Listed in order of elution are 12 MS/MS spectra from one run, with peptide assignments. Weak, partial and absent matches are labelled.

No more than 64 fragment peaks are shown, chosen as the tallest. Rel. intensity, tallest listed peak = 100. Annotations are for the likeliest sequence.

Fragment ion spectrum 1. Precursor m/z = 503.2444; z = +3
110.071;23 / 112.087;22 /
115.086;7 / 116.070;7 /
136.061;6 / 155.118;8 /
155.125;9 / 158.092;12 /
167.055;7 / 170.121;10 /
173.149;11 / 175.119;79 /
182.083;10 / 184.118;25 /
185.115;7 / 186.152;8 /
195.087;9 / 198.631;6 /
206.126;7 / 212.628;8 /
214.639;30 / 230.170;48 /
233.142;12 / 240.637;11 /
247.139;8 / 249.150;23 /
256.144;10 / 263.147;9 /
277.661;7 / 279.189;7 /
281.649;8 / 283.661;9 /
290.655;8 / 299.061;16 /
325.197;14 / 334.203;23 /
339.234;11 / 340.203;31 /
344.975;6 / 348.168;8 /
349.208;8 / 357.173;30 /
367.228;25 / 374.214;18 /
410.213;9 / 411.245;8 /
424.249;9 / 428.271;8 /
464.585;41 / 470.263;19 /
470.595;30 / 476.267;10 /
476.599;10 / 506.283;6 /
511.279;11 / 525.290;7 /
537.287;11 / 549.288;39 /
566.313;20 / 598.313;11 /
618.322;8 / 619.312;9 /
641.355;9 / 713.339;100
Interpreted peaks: 175.12 = y1 +R, 428.27 = y3 +PR, 214.64 = y3²⁺, 367.23 = b1 +(+229.16)-H, 184.12 = b1²⁺, 424.25 = b2 +G, 212.63 = b2²⁺, 511.28 = b3 +S, 256.14 = b3²⁺, 598.31 = b4 +S, 713.34 = b5 +D, 357.17 = b5²⁺, 158.09 = y1-NH3, 411.25 = y3-NH3, 206.13 = y3-NH3²⁺, 249.15 = y4-H3PO4²⁺, 349.21 = y6-H3PO4²⁺, 247.14 = b3-H2O²⁺, 290.66 = b4-H2O²⁺, 348.17 = b5-H2O²⁺, 618.32 = b10-H3PO4²⁺, 339.23 = a1, 110.07 = immonium H, 112.09 = immonium R-NH3, 230.17 = tag ion
Top candidate: (+229.16)-HGSSDISS(+79.97)PRR
Confidence in the match: fairly confident
Order not shown by the fragments: I6-S8, P9-R10

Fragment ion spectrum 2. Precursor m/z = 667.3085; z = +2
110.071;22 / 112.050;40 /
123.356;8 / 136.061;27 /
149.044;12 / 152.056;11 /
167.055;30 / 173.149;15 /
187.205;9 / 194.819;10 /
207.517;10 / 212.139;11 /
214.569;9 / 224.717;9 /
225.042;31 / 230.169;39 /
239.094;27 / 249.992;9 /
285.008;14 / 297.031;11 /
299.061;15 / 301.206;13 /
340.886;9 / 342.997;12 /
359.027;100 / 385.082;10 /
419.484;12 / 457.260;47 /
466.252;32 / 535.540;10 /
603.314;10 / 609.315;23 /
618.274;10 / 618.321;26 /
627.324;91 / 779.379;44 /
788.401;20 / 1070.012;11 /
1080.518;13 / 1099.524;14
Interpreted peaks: 466.25 = y4, 779.38 = y7 +PSE, 301.21 = b1 +(+229.16)-A, 457.26 = b3-H3PO4, 618.32 = prec-H3PO4²⁺, 110.07 = immonium H, 230.17 = tag ion
Top candidate: (+229.16)-ASS(+79.97)PSEHGPR
Confidence in the match: fairly confident
Order not shown by the fragments: S2-S3, P4-E6, H7-R10

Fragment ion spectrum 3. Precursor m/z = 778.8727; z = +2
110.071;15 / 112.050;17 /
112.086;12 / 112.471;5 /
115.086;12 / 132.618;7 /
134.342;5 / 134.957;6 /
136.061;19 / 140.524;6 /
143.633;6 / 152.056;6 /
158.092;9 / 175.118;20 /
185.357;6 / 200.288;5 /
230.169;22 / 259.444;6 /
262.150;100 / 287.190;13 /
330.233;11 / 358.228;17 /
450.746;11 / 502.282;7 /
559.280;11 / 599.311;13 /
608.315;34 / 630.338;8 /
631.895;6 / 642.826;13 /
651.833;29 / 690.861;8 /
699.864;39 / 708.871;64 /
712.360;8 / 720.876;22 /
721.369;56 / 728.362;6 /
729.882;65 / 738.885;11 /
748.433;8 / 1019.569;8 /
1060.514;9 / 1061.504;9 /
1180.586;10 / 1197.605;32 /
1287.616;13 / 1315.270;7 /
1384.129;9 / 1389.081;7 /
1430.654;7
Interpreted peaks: 175.12 = y1 +R, 262.15 = y2 +S, 287.19 = b1 +(+229.16)-G, 358.23 = b2 +A, 502.28 = b4 +SG, 630.34 = b6 +GA, 450.75 = b9²⁺ +GGR, 158.09 = y1-NH3, 559.28 = y5-H3PO4, 1197.61 = b12-H3PO4, 599.31 = b12-H3PO4²⁺, 642.83 = b13-H3PO4²⁺, 330.23 = a2, 729.88 = prec-H3PO4²⁺, 112.09 = immonium R-NH3, 230.17 = tag ion
Top candidate: (+229.16)-GASGGAGGRS(+79.97)LDSR
Confidence in the match: confident
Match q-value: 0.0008; Order not shown by the fragments: S3-G4, G5-A6, G7-R9, S10-D12

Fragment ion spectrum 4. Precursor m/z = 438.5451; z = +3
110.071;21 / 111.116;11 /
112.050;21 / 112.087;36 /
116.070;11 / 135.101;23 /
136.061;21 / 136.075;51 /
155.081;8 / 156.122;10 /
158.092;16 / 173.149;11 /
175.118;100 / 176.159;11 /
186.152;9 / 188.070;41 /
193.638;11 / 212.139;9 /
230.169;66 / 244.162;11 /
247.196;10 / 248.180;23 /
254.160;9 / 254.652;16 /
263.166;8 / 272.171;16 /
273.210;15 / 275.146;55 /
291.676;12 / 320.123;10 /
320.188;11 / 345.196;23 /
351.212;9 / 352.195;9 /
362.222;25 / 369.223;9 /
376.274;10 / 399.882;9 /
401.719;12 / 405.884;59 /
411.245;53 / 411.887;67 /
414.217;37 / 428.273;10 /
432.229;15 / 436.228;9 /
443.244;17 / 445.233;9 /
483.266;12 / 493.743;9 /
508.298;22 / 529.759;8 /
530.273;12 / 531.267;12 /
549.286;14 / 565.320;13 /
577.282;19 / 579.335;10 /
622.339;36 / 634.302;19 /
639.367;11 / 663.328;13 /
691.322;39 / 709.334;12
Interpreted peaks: 175.12 = y1 +R, 428.27 = y3 +PR, 263.17 = y4²⁺ +P, 291.68 = y5²⁺ +G, 639.37 = y6 +G, 320.19 = y6²⁺, 401.72 = y7²⁺ +Y, 345.20 = b1 +(+229.16)-D, 158.09 = y1-NH3, 411.25 = y3-NH3, 508.30 = y4-NH3, 254.65 = y4-NH3²⁺, 565.32 = y5-NH3, 622.34 = y6-NH3, 436.23 = y8-H3PO4²⁺, 414.22 = b2-H3PO4, 577.28 = b3-H3PO4, 634.30 = b4-H3PO4, 691.32 = b5-H3PO4, 405.88 = prec-H3PO4³⁺, 155.08 = internal-GP, 254.16 = internal-PR, 351.21 = internal-PPR, 112.09 = immonium R-NH3, 136.08 = immonium Y, 230.17 = tag ion
Top candidate: (+229.16)-DS(+79.97)YGGPPRR
Confidence in the match: confident
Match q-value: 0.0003; Order not shown by the fragments: P7-R8

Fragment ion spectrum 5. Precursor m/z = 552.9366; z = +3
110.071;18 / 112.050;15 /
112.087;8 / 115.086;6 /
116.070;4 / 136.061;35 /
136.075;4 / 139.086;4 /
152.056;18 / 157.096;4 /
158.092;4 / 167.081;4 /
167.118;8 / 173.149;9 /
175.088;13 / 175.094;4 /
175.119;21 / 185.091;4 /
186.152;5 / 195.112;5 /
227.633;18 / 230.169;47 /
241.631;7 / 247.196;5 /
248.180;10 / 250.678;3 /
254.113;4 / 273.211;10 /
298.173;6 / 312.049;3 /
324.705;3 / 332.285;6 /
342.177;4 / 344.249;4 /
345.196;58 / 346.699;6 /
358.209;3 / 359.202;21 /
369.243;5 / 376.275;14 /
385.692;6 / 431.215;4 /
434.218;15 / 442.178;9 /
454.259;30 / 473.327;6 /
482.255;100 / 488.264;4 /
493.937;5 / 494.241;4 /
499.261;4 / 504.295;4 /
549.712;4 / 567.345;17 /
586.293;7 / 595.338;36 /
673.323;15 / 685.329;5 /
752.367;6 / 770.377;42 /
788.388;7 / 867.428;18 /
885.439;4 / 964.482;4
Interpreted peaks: 175.12 = y1 +R, 359.20 = y3 +PS, 345.20 = b1 +(+229.16)-D, 482.26 = b2 +H, 241.63 = b2²⁺, 595.34 = b3 +L, 298.17 = b3²⁺, 346.70 = b4²⁺ +P, 158.09 = y1-NH3, 342.18 = y3-NH3, 499.26 = y5-H3PO4, 586.29 = y6-H3PO4, 673.32 = y7-H3PO4, 770.38 = y8-H3PO4, 385.69 = y8-H3PO4²⁺, 867.43 = y9-H3PO4, 434.22 = y9-H3PO4²⁺, 964.48 = y10-H3PO4, 454.26 = a2, 567.35 = a3, 157.10 = internal-PS-CO, 167.08 = internal-PS-H2O, 167.12 = internal-PP-CO, 185.09 = internal-PS, 195.11 = internal-PP, 110.07 = immonium H, 112.09 = immonium R-NH3, 230.17 = tag ion
Top candidate: (+229.16)-DHLPPPSSAS(+79.97)PSR
Confidence in the match: fairly confident
Other candidates: (+229.16)-DHLPPPSS(+79.97)ASPSR [doubtful]
The doubt is over which residue is modified.
Order not shown by the fragments: P5-S10, P11-S12

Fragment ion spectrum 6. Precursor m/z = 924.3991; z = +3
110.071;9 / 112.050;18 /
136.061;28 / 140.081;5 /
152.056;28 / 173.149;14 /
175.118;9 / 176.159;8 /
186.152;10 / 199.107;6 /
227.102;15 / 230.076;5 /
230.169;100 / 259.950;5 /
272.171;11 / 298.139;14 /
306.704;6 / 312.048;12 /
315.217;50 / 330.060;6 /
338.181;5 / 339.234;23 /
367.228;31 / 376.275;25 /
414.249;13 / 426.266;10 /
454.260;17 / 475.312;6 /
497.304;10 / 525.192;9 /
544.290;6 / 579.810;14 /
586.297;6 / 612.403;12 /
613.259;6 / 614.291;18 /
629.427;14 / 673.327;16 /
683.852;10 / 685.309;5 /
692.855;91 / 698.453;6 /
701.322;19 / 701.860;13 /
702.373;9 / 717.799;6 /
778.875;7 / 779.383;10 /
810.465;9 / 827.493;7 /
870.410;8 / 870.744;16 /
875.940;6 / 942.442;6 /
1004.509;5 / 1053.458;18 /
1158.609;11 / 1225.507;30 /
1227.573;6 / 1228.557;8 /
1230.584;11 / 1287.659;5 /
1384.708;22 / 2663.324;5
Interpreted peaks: 376.28 = y1 +K(+229.16), 629.43 = y3 +PR, 315.22 = y3²⁺, 367.23 = b1 +(+229.16)-H, 454.26 = b2 +S, 614.29 = b3 +C(+57.02), 701.32 = b4 +S, 612.40 = y3-NH3, 306.70 = y3-NH3²⁺, 698.45 = y4-H3PO4, 827.49 = y5-H3PO4, 414.25 = y5-H3PO4²⁺, 544.29 = y7-H3PO4²⁺, 1158.61 = y8-H3PO4, 579.81 = y8-H3PO4²⁺, 1287.66 = y9-H3PO4, 1384.71 = y10-H3PO4, 692.86 = y10-H3PO4²⁺, 778.88 = y12-H3PO4²⁺, 1053.46 = b8-CH4SO, 1225.51 = b10-CH4SO, 339.23 = a1, 426.27 = a2, 586.30 = a3, 673.33 = a4, 199.11 = internal-PE-CO, 227.10 = internal-PE, 230.08 = internal-GDG, 298.14 = internal-PEA, 110.07 = immonium H, 230.17 = tag ion, 779.38 = y12-H3PO4²⁺+i
Top candidate: (+229.16)-HSC(+57.02)SPM(+15.99)GDGDPEAMEES(+79.97)PRK(+229.16)
Confidence in the match: confident
Order not shown by the fragments: P5-S17, P18-R19

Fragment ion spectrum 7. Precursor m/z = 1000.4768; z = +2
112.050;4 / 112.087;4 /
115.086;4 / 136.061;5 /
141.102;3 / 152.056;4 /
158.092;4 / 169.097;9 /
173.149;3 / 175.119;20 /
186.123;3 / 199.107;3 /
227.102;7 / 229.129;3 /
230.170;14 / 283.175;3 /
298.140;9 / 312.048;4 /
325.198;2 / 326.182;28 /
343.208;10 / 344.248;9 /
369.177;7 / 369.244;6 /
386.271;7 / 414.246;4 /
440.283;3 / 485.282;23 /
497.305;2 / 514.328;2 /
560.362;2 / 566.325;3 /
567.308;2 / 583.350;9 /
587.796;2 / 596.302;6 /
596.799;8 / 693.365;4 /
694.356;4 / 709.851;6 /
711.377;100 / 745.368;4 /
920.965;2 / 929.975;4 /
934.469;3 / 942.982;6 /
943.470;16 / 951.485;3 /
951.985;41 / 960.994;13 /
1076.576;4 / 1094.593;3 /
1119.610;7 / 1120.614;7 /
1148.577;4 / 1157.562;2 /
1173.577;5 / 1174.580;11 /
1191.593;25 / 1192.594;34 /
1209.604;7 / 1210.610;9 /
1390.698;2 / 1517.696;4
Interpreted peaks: 175.12 = y1 +R, 343.21 = y3 +PA, 414.25 = y4 +A, 485.28 = y5 +A, 711.38 = y7 +PE, 386.27 = b1 +(+229.16)-R, 514.33 = b3 +AG, 158.09 = y1-NH3, 229.13 = y2-NH3, 325.20 = y3-H2O, 326.18 = y3-NH3, 693.37 = y7-H2O, 694.36 = y7-NH3, 440.28 = b2-NH3, 497.31 = b3-NH3, 583.35 = b4-H3PO4, 1076.58 = b9-H3PO4, 1191.59 = b10-H3PO4, 596.30 = b10-H3PO4²⁺, 951.49 = prec-H3PO4²⁺, 141.10 = internal-AP-CO, 169.10 = internal-AP, 199.11 = internal-PE-CO, 227.10 = internal-PE, 298.14 = internal-PEA, 369.18 = internal-PEAA, 112.09 = immonium R-NH3, 230.17 = tag ion, 596.80 = b10-H3PO4²⁺+i, 1192.59 = b10-H3PO4+i
Top candidate: (+229.16)-RAGS(+79.97)FTGTSDPEAAPAR
Confidence in the match: leaning
Other candidates: (+229.16)-RAGSFTGTS(+79.97)DPEAAPAR [doubtful]; (+229.16)-RAGSFT(+79.97)GTSDPEAAPAR [doubtful]; (+229.16)-RAGSFTGT(+79.97)SDPEAAPAR [doubtful]
The doubt is over which residue is modified.

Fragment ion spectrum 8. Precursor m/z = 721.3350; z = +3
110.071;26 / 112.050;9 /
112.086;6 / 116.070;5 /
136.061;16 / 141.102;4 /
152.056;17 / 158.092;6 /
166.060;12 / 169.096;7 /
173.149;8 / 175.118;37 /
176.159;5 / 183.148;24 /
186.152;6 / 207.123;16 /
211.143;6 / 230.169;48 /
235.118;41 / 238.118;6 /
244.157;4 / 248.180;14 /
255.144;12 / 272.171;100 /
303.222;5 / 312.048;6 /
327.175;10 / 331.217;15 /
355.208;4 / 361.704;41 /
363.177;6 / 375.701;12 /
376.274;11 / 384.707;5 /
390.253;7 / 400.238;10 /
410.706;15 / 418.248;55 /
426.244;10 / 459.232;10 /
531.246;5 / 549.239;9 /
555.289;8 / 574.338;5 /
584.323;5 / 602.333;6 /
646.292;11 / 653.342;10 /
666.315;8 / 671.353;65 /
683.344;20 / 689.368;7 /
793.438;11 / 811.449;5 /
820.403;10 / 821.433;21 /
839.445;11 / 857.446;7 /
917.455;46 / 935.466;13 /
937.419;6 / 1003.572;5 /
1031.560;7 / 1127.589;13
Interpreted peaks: 175.12 = y1 +R, 272.17 = y2 +P, 331.22 = b1 +(+229.16)-T, 418.25 = b2 +S, 602.33 = b4 +PS, 937.42 = b7 +S(+79.97)PA, 158.09 = y1-NH3, 255.14 = y2-NH3, 355.21 = y3-H3PO4, 426.24 = y4-H3PO4, 555.29 = y5-H3PO4, 683.34 = y6-H3PO4, 820.40 = y7-H3PO4, 410.71 = y7-H3PO4²⁺, 917.46 = y8-H3PO4, 459.23 = y8-H3PO4²⁺, 1127.59 = y10-H3PO4, 400.24 = b2-H2O, 584.32 = b4-H2O, 671.35 = b5-H3PO4, 839.45 = b7-H3PO4, 303.22 = a1, 390.25 = a2, 574.34 = a4, 141.10 = internal-PA-CO, 169.10 = internal-PA, 183.15 = internal-PL-CO, 207.12 = internal-PH-CO, 211.14 = internal-PL, 235.12 = internal-PH, 363.18 = internal-PHQ, 110.07 = immonium H, 112.09 = immonium R-NH3, 230.17 = tag ion
Top candidate: (+229.16)-TSPSS(+79.97)PAPLPHQEAT(+79.97)PR
Confidence in the match: fairly confident
Order not shown by the fragments: P3-S4, S5-A7, P8-T15

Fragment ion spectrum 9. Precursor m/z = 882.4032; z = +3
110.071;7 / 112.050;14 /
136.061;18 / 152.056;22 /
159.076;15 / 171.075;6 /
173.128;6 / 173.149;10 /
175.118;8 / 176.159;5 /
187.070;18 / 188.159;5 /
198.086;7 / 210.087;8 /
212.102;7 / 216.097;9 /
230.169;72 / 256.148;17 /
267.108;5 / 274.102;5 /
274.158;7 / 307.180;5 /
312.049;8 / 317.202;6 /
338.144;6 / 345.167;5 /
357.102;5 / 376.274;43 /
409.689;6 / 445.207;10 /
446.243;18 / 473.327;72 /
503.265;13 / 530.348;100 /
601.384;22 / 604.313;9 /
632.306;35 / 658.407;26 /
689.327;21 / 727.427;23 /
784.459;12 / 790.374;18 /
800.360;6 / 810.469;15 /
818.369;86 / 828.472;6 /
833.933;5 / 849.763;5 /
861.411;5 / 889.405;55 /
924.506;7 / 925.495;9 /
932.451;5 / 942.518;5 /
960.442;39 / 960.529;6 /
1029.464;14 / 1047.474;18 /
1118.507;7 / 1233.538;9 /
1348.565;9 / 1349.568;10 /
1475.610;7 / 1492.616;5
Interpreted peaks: 376.27 = y1 +K(+229.16), 473.33 = y2 +P, 530.35 = y3 +G, 601.38 = y4 +A, 658.41 = y5 +G, 317.20 = b1 +(+229.16)-S, 446.24 = b2 +E, 503.27 = b3 +G, 632.31 = b4 +E, 689.33 = b5 +G, 818.37 = b6 +E, 889.41 = b7 +A, 960.44 = b8 +A, 1047.47 = b9 +S, 1118.51 = b10 +A, 1233.54 = b11 +D, 1348.57 = b12 +D, 1492.62 = b14 +GS, 727.43 = y6-H3PO4, 828.47 = y7-H3PO4, 942.52 = y8-H3PO4, 800.36 = b6-H2O, 1029.46 = b9-H2O, 604.31 = a4, 790.37 = a6, 861.41 = a7, 932.45 = a8, 159.08 = internal-AS, 187.07 = internal-EG, 198.09 = internal-NT-H2O, 216.10 = internal-NT, 274.10 = internal-SAD, 230.17 = tag ion, 1349.57 = b12+i
Top candidate: (+229.16)-SEGEGEAASADDGSLNTS(+79.97)GAGPK(+229.16)
Confidence in the match: fairly confident
Other candidates: (+229.16)-SEGEGEAASADDGSLNT(+79.97)SGAGPK(+229.16) [doubtful]
The doubt is over which residue is modified.
Order not shown by the fragments: G13-S14, L15-S18

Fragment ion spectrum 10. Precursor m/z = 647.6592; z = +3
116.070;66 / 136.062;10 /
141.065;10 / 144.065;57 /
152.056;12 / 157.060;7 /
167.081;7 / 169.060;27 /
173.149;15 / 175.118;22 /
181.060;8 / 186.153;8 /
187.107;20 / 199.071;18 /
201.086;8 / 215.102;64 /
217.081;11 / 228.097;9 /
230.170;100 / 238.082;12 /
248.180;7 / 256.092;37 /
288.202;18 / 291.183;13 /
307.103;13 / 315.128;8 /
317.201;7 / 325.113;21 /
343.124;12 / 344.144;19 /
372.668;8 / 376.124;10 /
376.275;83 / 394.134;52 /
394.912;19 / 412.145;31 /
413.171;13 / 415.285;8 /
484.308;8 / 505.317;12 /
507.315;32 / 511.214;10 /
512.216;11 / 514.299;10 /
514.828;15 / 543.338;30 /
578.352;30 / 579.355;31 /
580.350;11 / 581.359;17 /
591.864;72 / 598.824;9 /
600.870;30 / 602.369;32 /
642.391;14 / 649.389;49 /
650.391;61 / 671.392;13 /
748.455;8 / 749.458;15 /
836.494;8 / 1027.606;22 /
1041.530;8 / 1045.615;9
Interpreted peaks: none made
Top candidate: none found

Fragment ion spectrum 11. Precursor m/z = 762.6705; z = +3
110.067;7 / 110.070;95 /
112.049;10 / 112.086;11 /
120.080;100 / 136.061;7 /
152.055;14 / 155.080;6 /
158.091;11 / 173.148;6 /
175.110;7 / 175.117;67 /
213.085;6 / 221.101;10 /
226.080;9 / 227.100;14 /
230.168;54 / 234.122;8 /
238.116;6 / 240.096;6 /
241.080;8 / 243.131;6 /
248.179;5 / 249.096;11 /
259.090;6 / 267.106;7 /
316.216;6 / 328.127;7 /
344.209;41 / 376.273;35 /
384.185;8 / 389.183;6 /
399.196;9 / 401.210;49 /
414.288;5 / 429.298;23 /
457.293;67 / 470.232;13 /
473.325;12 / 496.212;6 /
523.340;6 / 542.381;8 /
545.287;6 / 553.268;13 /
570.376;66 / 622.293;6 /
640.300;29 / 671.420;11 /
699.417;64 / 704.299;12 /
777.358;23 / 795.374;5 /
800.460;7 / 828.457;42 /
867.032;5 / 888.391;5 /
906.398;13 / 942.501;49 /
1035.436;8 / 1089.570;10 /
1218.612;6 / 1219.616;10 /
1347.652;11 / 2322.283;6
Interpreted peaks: 175.12 = y1 +R, 401.21 = y3 +PE, 344.21 = b1 +(+229.16)-N, 457.29 = b2 +L, 570.38 = b3 +L, 699.42 = b4 +E, 828.46 = b5 +E, 942.50 = b6 +N, 1089.57 = b7 +F, 1218.61 = b8 +E, 1347.65 = b9 +E, 158.09 = y1-NH3, 384.19 = y3-NH3, 470.23 = y4-H3PO4, 704.30 = y6-H3PO4, 316.22 = a1, 429.30 = a2, 542.38 = a3, 671.42 = a4, 800.46 = a5, 227.10 = internal-PE, 241.08 = internal-EE-H2O, 243.13 = internal-LE, 249.10 = internal-EH-H2O, 259.09 = internal-EE, 267.11 = internal-EH, 110.07 = immonium H, 112.09 = immonium R-NH3, 120.08 = immonium F, 230.17 = tag ion
Top candidate: (+229.16)-NLLEENFEEHSM(+15.99)S(+79.97)PER
Confidence in the match: fairly confident
Other candidates: (+229.16)-NLLEENFEEHS(+79.97)M(+15.99)SPER [doubtful]
The doubt is over which residue is modified.
Order not shown by the fragments: H10-S13, P14-E15

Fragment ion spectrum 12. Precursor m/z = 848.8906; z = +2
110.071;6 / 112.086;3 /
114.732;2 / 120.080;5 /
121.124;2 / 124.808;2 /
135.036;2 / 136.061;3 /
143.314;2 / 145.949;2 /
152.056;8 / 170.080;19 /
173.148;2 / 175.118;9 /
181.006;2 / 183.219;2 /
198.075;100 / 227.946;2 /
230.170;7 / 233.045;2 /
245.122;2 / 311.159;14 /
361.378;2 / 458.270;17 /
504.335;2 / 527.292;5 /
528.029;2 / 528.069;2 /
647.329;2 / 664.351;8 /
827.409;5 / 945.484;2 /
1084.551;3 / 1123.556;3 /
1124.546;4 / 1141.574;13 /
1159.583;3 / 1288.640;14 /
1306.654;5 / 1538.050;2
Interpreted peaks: none made
Top candidate: none found

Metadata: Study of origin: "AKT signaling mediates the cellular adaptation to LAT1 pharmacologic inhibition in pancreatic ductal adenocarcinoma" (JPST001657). Sample organism: Homo sapiens. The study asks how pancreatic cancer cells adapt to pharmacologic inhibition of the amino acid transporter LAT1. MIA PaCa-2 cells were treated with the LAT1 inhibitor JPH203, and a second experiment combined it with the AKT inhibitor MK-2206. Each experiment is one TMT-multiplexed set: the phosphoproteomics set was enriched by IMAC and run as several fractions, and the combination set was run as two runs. Digestion was done with trypsin. The instrument in this experiment was Q Exactive.